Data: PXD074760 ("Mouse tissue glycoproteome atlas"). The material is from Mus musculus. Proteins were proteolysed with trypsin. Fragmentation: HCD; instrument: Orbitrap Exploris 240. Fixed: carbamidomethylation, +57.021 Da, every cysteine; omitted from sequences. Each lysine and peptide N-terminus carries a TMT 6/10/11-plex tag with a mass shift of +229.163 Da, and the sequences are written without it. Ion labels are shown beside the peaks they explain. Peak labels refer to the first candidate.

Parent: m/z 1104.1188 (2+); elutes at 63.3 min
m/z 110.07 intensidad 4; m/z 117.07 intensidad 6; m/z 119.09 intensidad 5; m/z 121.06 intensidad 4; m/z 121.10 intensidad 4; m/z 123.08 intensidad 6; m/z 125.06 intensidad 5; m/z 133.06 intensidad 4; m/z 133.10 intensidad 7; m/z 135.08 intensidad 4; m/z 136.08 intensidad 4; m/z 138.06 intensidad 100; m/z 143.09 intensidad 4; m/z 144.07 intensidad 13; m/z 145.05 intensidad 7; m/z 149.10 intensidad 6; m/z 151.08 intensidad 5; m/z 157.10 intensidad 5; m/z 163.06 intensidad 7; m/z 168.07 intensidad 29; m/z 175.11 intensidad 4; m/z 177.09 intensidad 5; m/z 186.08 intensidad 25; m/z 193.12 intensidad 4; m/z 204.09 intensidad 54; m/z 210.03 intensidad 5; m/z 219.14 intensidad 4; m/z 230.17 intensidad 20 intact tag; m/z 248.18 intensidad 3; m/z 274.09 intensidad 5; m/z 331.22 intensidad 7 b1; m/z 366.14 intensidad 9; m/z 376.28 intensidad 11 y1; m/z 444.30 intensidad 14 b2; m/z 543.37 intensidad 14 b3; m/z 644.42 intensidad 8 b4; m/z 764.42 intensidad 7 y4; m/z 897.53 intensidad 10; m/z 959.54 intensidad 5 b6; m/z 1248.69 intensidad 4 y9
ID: TLVTWEGNTLVCVQ[+0.9840]K, probability 0.95
PTMs: deamidation on Q14; Molecular formula: C93[13C]8H165N21[15N]2O29S; Monoisotopic mass: 2206.2073 Da; Matched intensity: 20%; Bonds covered: 7 of 14; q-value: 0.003; Protein's organism: Mus musculus; Neutral mass: 2206.223 Da